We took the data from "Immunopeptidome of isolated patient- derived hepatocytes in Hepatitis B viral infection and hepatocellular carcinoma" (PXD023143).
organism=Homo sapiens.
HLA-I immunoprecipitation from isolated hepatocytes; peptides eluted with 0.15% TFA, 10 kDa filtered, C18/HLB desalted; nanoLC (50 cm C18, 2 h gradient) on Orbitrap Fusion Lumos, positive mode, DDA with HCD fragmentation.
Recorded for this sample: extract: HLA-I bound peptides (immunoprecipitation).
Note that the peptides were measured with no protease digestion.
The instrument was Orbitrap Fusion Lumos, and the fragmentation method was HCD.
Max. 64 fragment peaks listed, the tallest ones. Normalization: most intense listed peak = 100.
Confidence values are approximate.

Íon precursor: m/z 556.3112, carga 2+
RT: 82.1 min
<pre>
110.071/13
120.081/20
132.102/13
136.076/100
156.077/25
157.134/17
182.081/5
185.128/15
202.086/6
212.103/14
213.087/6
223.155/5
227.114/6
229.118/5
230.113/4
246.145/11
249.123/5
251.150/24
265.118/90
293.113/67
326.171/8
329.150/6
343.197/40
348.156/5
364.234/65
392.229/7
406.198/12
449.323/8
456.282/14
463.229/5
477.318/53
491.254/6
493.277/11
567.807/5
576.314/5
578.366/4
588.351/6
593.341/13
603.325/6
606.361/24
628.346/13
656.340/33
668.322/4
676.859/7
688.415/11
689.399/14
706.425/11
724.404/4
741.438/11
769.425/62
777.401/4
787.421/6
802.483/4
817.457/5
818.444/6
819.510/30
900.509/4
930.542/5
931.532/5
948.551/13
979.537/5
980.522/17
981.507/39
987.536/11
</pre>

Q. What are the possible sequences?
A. YEILHLPNL, probability 99%

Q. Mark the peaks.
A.
mz,ion
136.076,imm Y
265.118,a2+
293.113,b2+
364.234,internal ILH
769.425,b6+
477.318,internal ILHL
343.197,y3+
656.340,b5+
819.510,y7+
251.150,internal LH
980.522,b8+
456.282,y4+
689.399,y6-NH3+
212.103,internal PN
132.102,y1+
110.071,imm H
628.346,a5+
948.551,y8+
593.341,y5+
406.198,b3+
493.277,internal EILH
706.425,y6+
246.145,y2+
326.171,y3-NH3+
223.155,internal LH-CO
229.118,y2-NH3+
930.542,y8-H2O+
931.532,y8-NH3+
576.314,y5-NH3+
802.483,y7-NH3+

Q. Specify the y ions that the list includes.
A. y1, y2, y3, y4, y5, y6, y7 and y8.

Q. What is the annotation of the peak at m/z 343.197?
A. m/z 343.197 represents y3+, namely the last 3 residues (PNL), charge 1+.

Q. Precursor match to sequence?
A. The error is +0.5 ppm, given a calculated m/z of 556.3109.

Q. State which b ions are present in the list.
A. b2, b3, b5, b6 and b8.